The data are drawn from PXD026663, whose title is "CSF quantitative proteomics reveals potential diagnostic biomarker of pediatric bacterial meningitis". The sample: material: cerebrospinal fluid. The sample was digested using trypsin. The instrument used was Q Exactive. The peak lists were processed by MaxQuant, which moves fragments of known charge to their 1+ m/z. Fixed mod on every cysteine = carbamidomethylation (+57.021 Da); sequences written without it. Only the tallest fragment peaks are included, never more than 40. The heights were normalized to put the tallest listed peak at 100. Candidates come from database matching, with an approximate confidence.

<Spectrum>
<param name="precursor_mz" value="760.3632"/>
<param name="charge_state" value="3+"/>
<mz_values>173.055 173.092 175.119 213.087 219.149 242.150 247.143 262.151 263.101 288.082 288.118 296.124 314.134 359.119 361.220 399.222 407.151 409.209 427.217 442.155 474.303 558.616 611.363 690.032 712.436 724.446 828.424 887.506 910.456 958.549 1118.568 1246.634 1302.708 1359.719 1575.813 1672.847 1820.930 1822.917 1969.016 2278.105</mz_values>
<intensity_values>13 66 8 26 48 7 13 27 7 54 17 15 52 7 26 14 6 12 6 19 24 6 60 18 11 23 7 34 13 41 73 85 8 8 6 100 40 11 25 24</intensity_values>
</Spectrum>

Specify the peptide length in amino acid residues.
20 residues.

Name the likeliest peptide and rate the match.
TADGDFPDTIQCAYIHLVSR (confidence 99%)

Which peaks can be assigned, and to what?
175.119 = y1; 262.151 = y2; 361.220 = y3; 474.303 = y4; 611.363 = y5; 724.446 = y6; 887.506 = y7; 958.549 = y8; 1118.568 = y9; 1246.634 = y10; 1359.719 = y11; 1672.847 = y14; 910.456 = y15++; 173.092 = b2; 288.118 = b3; 442.155 = b5-H2O; 173.055 = DG internal; 213.087 = PD internal; 242.150 = IQ internal; 263.101 = DF internal; 288.082 = DGD internal; 296.124 = PDT-H2O internal; 314.134 = PDT internal; 359.119 = ADGD internal; 427.217 = PDTI internal

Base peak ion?
Identity of m/z 1672.847: y14 - the last 14 residues (PDTIQCAYIHLVSR), charge 1+.